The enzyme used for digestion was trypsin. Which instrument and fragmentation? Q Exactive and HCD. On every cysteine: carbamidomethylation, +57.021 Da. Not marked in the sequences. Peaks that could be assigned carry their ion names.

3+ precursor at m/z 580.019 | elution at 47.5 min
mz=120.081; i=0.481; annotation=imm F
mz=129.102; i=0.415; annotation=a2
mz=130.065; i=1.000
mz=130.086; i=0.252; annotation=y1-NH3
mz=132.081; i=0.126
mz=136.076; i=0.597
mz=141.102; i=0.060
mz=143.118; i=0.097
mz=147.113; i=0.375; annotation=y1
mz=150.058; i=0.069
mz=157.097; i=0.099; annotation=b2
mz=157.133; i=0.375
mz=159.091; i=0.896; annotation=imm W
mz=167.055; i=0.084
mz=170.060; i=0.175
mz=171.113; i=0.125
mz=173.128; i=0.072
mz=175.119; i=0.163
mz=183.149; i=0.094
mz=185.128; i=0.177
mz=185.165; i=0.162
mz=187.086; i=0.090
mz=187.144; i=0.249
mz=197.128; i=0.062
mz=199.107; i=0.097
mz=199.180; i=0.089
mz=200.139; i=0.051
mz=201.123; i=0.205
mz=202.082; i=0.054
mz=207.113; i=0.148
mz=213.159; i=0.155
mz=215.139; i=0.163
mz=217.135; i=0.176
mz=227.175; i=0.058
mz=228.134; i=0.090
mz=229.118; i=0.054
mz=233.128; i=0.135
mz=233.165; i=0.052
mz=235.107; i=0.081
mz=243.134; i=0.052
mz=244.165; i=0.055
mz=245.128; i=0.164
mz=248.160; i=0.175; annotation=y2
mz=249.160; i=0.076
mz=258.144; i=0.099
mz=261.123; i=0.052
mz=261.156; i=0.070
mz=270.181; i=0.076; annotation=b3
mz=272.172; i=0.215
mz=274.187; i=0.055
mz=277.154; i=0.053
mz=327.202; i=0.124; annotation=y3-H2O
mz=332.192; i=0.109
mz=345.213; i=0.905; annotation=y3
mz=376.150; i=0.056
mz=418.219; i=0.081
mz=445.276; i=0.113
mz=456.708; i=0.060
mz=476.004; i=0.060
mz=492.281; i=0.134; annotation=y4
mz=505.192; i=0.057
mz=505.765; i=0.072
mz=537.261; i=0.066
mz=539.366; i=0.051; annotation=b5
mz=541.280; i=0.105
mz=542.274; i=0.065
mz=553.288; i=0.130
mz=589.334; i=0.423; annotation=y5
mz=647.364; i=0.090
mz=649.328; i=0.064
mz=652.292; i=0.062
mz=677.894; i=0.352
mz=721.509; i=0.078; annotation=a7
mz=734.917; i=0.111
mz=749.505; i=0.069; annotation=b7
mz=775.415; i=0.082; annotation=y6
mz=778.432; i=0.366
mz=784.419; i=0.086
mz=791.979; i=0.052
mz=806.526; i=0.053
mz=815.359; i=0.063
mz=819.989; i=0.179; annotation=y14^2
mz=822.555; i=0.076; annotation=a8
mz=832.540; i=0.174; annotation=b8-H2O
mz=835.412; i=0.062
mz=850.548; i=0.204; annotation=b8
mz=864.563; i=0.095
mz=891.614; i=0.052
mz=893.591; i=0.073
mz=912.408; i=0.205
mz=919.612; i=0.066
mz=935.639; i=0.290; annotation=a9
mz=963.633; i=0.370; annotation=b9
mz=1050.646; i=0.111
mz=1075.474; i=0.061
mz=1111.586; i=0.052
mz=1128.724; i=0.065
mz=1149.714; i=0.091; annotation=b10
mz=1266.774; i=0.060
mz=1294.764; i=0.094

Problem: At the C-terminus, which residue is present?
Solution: The residue is lysine (K).

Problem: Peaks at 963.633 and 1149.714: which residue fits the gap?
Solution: Gap 186.081: tryptophan (W), residue mass 186.079.

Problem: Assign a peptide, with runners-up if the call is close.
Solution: VGLIRPITLWPFPTK [99%]

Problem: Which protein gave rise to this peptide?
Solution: Pyruvate flavodoxin/ferredoxin oxidoreductase domain protein (Cthe_0866, A3DDS1, Acetivibrio thermocellus), residues 270 to 284.

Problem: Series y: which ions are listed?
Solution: y1, y2, y3, y4, y5, y6 and y14.